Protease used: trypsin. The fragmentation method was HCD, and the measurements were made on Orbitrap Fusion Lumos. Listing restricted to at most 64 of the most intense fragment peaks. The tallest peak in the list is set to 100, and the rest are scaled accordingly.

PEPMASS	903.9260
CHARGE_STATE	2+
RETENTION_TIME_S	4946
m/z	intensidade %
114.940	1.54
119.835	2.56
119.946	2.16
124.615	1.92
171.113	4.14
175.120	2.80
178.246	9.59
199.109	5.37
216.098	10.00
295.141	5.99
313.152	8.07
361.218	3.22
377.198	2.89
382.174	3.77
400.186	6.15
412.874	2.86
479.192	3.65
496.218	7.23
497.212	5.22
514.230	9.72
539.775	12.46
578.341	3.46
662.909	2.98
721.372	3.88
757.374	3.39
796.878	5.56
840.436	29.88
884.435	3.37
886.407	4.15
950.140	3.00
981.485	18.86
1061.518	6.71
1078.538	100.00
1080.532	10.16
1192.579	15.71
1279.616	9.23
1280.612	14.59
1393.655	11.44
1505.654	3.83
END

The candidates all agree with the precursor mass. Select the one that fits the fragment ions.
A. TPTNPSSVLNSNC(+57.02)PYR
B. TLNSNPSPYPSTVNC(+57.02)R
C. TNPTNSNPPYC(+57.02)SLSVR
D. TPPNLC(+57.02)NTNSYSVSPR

C: TNPTNSNPPYC(+57.02)SLSVR.

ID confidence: 0.99
What each peak is: 1078.538: y9 | 981.485: y8 | 1192.579: y10 | 539.775: y9 2+ | 1393.655: y12 | 216.098: b2 | 514.230: internal PTNSN | 1279.616: y11 | 313.152: b3 | 1061.518: y9-NH3 | 400.186: internal PTNS | 295.141: b3-H2O | 199.109: internal PT | 171.113: internal PT-CO | 721.372: y6 | 884.435: y7 | 361.218: y3 | 175.120: y1